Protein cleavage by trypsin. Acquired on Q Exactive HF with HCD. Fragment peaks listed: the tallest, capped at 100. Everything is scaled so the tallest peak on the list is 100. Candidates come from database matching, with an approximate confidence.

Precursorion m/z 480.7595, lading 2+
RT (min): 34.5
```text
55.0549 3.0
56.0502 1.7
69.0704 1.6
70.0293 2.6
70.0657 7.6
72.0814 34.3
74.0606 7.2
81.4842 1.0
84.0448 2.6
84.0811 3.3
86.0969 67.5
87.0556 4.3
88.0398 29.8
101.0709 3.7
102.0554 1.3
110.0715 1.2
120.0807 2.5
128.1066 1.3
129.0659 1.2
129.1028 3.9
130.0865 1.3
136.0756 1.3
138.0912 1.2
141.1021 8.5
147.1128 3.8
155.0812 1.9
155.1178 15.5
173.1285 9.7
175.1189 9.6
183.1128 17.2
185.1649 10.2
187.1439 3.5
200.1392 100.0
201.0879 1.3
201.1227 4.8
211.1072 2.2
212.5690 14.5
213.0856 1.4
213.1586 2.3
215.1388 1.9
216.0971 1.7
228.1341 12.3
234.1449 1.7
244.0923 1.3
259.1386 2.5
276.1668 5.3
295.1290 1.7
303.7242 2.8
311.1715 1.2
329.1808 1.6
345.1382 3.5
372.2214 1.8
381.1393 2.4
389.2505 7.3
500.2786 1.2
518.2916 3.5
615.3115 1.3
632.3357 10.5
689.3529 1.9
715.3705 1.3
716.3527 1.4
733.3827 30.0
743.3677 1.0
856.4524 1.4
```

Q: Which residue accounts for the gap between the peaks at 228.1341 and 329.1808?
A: Spacing 101.0467 -> threonine (T), residue mass 101.0477.

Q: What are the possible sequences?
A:
#1 NITNELTR (prob. 0.99)

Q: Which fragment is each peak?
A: 74.06 = immonium T; 84.04 = immonium E-H2O; 86.10 = immonium L/I; 87.06 = a1; 102.06 = immonium E; 175.12 = y1; 187.14 = int IT-CO; 200.14 = a2; 211.11 = b2-NH3; 215.14 = int IT; 216.10 = int TN; 228.13 = b2; 244.09 = int NE; 259.14 = y2-NH3; 276.17 = y2; 311.17 = b3-H2O; 329.18 = b3; 345.14 = int TNE; 372.22 = y3-NH3; 389.25 = y3; 500.28 = y4-H2O; 518.29 = y4; 615.31 = y5-NH3; 632.34 = y5; 715.37 = y6-H2O; 716.35 = y6-NH3; 733.38 = y6